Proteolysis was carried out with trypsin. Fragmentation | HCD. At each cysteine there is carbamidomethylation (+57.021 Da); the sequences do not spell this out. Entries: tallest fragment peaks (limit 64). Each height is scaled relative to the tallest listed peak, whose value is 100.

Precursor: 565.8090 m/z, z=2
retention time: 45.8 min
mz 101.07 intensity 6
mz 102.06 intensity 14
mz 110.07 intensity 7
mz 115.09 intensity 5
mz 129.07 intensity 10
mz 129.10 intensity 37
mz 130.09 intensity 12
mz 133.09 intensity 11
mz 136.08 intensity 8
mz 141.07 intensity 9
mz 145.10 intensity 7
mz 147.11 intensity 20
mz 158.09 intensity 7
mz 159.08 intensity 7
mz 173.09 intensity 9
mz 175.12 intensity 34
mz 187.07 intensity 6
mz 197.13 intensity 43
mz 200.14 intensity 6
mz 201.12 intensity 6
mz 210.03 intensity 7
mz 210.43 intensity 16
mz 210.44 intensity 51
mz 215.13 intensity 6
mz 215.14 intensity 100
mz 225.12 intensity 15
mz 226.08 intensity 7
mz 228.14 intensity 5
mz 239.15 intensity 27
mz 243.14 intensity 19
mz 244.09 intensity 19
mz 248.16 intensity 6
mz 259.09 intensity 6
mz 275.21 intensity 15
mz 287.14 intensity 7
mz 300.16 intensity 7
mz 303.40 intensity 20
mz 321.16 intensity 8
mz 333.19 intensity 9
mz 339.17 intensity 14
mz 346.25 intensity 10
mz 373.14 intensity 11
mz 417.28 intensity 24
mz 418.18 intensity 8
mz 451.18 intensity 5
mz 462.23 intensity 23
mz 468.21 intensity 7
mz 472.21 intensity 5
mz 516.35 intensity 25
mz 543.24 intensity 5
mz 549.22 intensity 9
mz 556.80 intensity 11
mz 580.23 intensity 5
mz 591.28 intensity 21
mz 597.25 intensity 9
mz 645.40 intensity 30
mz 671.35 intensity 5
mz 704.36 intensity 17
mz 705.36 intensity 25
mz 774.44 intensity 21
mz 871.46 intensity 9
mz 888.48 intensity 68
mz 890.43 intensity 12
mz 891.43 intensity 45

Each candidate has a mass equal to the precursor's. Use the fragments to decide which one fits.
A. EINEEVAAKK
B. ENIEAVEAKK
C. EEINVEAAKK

Choose A, EINEEVAAKK. Matched b and y ions: 9 for A, 6 for B and 6 for C.

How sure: almost certain, 99%
Explained peaks: a2 215.14, y8 888.48, y1-H2O 129.10, y6 645.40, y5 516.35, y4 417.28, y7 774.44, y1 147.11, b2 243.14, int. NE 244.09, y2 275.21, b2-H2O 225.12, b3-H2O 339.17, a1 102.06, y1-NH3 130.09, parent-H2O(2+) 556.80, int. NEE 373.14, y3 346.25, y8-NH3 871.46, b5-H2O 597.25, int. EVA 300.16, int. NE-H2O 226.08, b4-H2O 468.21, int. EE 259.09, int. AK 200.14, int. IN 228.14, int. NEEV 472.21